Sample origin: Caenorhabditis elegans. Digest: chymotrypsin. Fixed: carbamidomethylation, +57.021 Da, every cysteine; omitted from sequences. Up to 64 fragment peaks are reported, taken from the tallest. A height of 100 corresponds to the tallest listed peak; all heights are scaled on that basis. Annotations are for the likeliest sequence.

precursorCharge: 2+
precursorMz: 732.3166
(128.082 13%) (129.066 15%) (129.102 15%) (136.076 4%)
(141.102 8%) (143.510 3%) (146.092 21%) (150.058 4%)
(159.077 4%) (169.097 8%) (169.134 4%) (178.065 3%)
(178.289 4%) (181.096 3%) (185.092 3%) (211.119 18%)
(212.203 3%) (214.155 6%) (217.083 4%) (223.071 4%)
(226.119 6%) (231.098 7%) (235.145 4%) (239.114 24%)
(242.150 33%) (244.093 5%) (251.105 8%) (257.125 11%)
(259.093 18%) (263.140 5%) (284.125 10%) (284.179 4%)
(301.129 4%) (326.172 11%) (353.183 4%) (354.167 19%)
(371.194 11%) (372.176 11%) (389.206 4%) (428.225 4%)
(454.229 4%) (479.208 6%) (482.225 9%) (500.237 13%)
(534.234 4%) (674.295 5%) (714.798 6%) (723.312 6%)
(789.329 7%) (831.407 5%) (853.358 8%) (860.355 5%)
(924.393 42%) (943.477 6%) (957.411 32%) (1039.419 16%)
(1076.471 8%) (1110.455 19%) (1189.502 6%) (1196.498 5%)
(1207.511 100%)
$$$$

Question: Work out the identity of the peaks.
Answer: y1 150.058, b2-H2O 239.114, y2 251.105, b2 257.125, internal PAD 284.125, internal AERA 428.225, p-H2O++ 723.312, y7 853.358, y8 924.393, y9 1039.419, y10 1110.455, y11-H2O 1189.502, b11-NH3 1196.498, y11 1207.511

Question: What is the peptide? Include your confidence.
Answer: QQPADAERAMDTM (near certain, 99%)

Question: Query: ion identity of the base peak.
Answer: Ion: y11. m/z: 1207.511. Corresponds to the last 11 residues (PADAERAMDTM), charge 1+.